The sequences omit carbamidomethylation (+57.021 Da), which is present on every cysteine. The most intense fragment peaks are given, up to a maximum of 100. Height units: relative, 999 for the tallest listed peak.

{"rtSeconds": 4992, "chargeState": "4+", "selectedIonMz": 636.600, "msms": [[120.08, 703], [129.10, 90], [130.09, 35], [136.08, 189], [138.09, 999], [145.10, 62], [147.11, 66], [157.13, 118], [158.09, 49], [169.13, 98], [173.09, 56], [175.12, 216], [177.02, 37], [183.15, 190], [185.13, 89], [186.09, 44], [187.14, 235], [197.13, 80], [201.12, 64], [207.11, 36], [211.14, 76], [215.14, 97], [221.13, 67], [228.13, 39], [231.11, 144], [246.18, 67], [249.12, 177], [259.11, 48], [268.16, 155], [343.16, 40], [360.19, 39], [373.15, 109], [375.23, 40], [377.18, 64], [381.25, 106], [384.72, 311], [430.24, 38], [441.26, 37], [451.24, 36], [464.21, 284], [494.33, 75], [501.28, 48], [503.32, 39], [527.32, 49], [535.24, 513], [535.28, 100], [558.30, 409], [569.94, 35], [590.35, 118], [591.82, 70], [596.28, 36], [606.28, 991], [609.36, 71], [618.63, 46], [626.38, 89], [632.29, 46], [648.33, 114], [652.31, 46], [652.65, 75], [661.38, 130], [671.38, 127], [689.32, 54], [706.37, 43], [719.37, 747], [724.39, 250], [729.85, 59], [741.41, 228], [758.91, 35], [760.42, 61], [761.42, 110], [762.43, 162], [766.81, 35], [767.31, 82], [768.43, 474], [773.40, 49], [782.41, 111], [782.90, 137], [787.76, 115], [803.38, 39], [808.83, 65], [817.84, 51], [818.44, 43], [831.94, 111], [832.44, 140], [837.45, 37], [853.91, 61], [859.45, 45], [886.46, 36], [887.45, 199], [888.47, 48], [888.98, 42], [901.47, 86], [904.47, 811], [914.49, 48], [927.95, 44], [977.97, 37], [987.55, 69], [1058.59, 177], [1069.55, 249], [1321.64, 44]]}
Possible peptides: {"VK(+72.02)QVVDPSKDFTFVLPIGASAPR": "tentative"}
Identified fragments: 120.08 [imm. F] | 158.09 [y1-NH3] | 175.12 [y1] | 207.11 [y4-NH3 2+] | 268.16 [int PIG] | 381.25 [int LPIG] | 384.72 [y8 2+] | 430.24 [y4] | 441.26 [y9 2+] | 501.28 [y5] | 527.32 [b4] | 558.30 [y6] | 609.36 [b5-NH3] | 626.38 [b5] | 671.38 [y7] | 724.39 [b6-NH3] | 741.41 [b6] | 768.43 [y8] | 773.40 [b13-H2O 2+] | 782.41 [b13 2+] | 782.90 [b13 2+ M+1] | 831.94 [b14 2+] | 832.44 [b14 2+ M+1]

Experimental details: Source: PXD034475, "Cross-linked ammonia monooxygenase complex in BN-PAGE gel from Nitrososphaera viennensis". Species sampled: Nitrososphaera viennensis EN76. Recorded for this sample: strain: EN76; material: membrane protein complex (ammonia monooxygenase band); treatment: DSSO cross-linking; medium: freshwater medium with ammonium chloride and pyruvate, continuous culture; extract: DDM membrane extract, BN-PAGE band 7. Protease: trypsin. Instrument: Q Exactive HF; fragmentation: HCD.